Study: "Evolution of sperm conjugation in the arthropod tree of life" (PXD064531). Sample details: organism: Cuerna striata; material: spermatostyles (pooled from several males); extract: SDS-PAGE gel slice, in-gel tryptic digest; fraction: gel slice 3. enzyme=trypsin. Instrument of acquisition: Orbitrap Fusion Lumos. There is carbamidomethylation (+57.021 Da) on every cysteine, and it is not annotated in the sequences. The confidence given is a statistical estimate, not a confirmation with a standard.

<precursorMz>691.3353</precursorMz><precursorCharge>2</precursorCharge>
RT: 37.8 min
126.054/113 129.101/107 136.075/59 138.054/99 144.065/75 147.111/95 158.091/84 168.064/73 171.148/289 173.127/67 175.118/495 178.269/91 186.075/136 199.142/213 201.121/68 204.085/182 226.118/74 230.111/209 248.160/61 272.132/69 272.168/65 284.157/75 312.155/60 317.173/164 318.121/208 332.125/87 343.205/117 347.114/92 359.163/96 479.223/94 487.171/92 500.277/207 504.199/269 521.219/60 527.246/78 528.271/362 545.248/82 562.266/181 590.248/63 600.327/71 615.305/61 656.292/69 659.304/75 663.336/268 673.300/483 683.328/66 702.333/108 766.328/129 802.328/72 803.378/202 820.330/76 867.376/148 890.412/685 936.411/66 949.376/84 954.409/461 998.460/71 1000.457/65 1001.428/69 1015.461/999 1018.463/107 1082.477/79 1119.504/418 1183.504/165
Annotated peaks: 890.412 y8-CH4SO, 175.118 y1, 954.409 y8, 171.148 a2, 199.142 b2, 500.277 y4-CH4SO, 803.378 y7-CH4SO, 1183.504 y10, 867.376 y7, 766.328 y6, 702.333 y6-CH4SO, 1018.463 y9-CH4SO, 158.091 y1-NH3, 1082.477 y9, 936.411 y8-H2O, 615.305 y5-CH4SO
Candidates:
#1 VVTQSTSDEM(+15.99)LR, 0.99
Modifications: oxidation on M10
Bond coverage: 6 of 11
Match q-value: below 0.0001
Neutral mass: 1380.656 Da
Order not shown by the fragments: S7-L11